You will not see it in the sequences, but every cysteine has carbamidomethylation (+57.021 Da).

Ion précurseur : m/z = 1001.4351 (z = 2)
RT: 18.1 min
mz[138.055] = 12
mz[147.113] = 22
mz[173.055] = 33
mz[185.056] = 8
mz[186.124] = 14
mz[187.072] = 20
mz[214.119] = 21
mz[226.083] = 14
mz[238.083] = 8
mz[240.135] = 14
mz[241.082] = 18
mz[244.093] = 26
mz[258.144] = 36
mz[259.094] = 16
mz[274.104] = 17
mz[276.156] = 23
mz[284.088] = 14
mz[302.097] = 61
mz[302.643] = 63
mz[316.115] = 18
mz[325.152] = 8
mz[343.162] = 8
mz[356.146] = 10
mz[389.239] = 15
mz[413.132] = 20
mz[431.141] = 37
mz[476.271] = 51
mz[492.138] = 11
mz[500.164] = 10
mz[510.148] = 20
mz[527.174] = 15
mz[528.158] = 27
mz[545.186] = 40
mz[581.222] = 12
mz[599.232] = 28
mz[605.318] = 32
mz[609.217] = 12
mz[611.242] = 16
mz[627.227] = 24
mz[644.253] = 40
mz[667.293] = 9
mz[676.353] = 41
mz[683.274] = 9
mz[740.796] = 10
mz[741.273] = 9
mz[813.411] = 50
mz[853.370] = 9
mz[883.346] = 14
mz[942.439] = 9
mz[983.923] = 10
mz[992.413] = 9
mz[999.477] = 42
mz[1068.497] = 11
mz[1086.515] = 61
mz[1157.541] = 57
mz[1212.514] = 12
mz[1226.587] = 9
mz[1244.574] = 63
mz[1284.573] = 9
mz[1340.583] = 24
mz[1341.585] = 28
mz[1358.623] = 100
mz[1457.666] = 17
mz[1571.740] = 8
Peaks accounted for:
147.113	y1 +K
276.156	y2 +E
389.239	y3 +L
476.271	y4 +S
605.318	y5 +E
676.353	y6 +A
813.411	y7 +H
942.439	y8 +E
999.477	y9 +G
1086.515	y10 +S
1157.541	y11 +A
1244.574	y12 +S
1358.623	y13 +N
1457.666	y14 +V
1571.740	y15 +N
173.055	b2 +DG
302.097	b3 +E
431.141	b4 +E
545.186	b5 +N
644.253	b6 +V
258.144	y2-H2O
1068.497	y10-H2O
1226.587	y12-H2O
1341.585	y13-NH3
284.088	b3-H2O
413.132	b4-H2O
527.174	b5-H2O
528.158	b5-NH3
627.227	b6-NH3
741.273	b7-NH3
274.104	a3
992.413	precursor-H2O++
186.124	internal-NV-CO
187.072	internal-GE
214.119	internal-NV
226.083	internal-EN-H2O
241.082	internal-EE-H2O
244.093	internal-EN
259.094	internal-EE
316.115	internal-GEE
325.152	internal-ENV-H2O
343.162	internal-ENV
ID: DGEENVNSASGEHAESLEK, probability 99%
Monoisotopic mass: 2000.8559 Da | Error: -0.1 ppm | Matched intensity: 78% | Cleavages seen: 17 of 18 | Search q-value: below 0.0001 | Protein: Nuclease sensitive element binding protein (EmuJ_000490500, A0A068Y5S9) | Organism: Echinococcus multilocularis | Order not shown by the fragments: D1-G2

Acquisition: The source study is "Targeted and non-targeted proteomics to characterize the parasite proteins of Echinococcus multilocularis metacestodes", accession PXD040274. Source organism: Echinococcus multilocularis. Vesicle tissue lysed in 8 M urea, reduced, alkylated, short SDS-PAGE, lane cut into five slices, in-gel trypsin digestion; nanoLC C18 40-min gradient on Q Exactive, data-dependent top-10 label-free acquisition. Conditions of this sample: material: metacestode vesicle tissue; method: nanoLC C18, Q Exactive, data-dependent label-free. The protease used was trypsin. Fragment ions were generated by HCD.